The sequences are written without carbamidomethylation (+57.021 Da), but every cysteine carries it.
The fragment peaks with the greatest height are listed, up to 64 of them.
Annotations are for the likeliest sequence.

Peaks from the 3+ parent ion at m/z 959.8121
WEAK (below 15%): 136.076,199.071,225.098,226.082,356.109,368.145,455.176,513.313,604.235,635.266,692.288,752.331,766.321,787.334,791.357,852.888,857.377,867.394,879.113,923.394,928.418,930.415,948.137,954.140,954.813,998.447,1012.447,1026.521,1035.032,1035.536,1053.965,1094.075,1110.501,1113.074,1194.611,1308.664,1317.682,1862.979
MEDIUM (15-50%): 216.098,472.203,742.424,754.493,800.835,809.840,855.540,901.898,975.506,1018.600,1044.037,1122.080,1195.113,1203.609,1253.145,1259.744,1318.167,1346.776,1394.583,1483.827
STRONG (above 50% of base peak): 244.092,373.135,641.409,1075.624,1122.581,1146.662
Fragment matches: {"immonium Y": 136.076, "a2": 216.098, "int. HS": 225.098, "b2-18": 226.082, "b2": 244.092, "b3-17": 356.109, "b3": 373.135, "b4-17": 455.176, "b4": 472.203, "b5": 635.266, "y5": 641.409, "b6": 692.288, "y13^2+": 742.424, "y6": 754.493, "b13^2+": 766.321, "b7": 791.357, "b14-18^2+": 800.835, "b14^2+": 809.840, "y7": 855.540, "b15-18^2+": 857.377, "b16^2+": 901.898, "b8": 928.418, "b17^2+": 930.415, "precursor-17^3+": 954.140, "y17^2+": 975.506, "y8": 1018.600, "y18-18^2+": 1035.032, "y18-18^2+ isotope": 1035.536, "y18^2+": 1044.037, "y9": 1075.624, "b20-17^2+": 1110.501, "y20-18^2+": 1113.074, "y20^2+": 1122.080, "y20^2+ isotope": 1122.581, "y10": 1146.662, "y21-18^2+": 1194.611, "y21-18^2+ isotope": 1195.113, "y21^2+": 1203.609, "y22^2+": 1253.145, "y11": 1259.744, "y23-18^2+": 1308.664, "y12": 1346.776, "b12": 1394.583, "y13": 1483.827, "y16": 1862.979}
Candidate: NEEVYGVHSTYDHSLAGYTLPLQRK (prob. 0.99)
Elemental formula: C128H193N35O41; Calculated monoisotopic mass: 2876.4093 Da; Matched intensity: 86%; Bonds covered: 17 of 24; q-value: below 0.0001; Protein match: Ataxin-2-like protein (LOC113495904, A0A7E5VQT9); Observed mass: 2876.414 Da; Order not fixed by the main ion series: N1-E2, T10-D12, P21-K25

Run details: organism=Trichoplusia ni. Conditions of this sample: strain: High Five cells; material: purified recombinant human UBR4/KCMF1/CALM1 complex with copurified insect proteins; extract: HisTrap affinity and size-exclusion purification. Digest: trypsin. Mass spectrometer: Orbitrap Exploris 480. Fragmentation method: HCD.